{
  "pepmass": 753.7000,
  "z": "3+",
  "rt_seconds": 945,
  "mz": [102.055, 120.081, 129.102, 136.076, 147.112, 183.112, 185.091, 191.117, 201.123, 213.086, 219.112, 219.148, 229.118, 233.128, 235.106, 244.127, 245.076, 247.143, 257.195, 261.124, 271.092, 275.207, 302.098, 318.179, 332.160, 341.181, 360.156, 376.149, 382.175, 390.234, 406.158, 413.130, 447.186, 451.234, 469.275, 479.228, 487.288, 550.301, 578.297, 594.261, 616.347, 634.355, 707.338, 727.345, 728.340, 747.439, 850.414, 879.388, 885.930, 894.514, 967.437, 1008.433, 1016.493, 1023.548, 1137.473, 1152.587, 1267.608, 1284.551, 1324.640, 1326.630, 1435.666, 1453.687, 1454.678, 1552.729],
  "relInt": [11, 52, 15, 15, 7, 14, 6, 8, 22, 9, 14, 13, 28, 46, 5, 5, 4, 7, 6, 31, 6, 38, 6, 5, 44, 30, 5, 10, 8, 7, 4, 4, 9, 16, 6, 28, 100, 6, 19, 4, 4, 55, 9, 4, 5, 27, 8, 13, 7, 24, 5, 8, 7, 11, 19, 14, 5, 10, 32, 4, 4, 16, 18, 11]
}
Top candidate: IDPYAFVEGDEEFLFPDKK (firm)
Modified residues: none | Molecular formula: C107H151N21O33 | Calculated monoisotopic mass: 2258.0783 Da | Mass error: -0.1 ppm | Cleavages seen: 16 of 18 | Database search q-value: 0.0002 | Residues whose order the peaks leave open: I1-D2, P3-Y4
Fragment matches:
102.055,imm(E)
120.081,imm(F)
129.102,y1-H2O
136.076,imm(Y)
147.112,y1
185.091,internal DP-CO
191.117,internal AF-CO
201.123,a2
213.086,internal DP
219.112,internal AF
219.148,internal FV-CO
229.118,b2
233.128,internal PY-CO
235.106,internal YA
244.127,internal DK
245.076,internal DE
247.143,internal FV
257.195,y2-H2O
261.124,internal PY
275.207,y2
302.098,internal EGD
318.179,internal AFV
332.160,internal PYA
341.181,internal PDK
360.156,internal FPD
376.149,internal DPY
382.175,internal YAF
390.234,y3
406.158,internal EEF
447.186,internal DPYA
469.275,y4-H2O
479.228,internal PYAF
487.288,y4
578.297,internal PYAFV
616.347,y5-H2O
634.355,y5
707.338,b6
727.345,y12++
747.439,y6
850.414,y14++
885.930,y15++
894.514,y7
1023.548,y8
1152.587,y9
1267.608,y10
1324.640,y11
1435.666,y12-H2O
1453.687,y12
1454.678,y12 isotope

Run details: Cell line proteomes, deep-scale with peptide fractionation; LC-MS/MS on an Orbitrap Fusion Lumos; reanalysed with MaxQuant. Peptides were generated by digestion with trypsin. What were the spectra measured on? Orbitrap Fusion Lumos.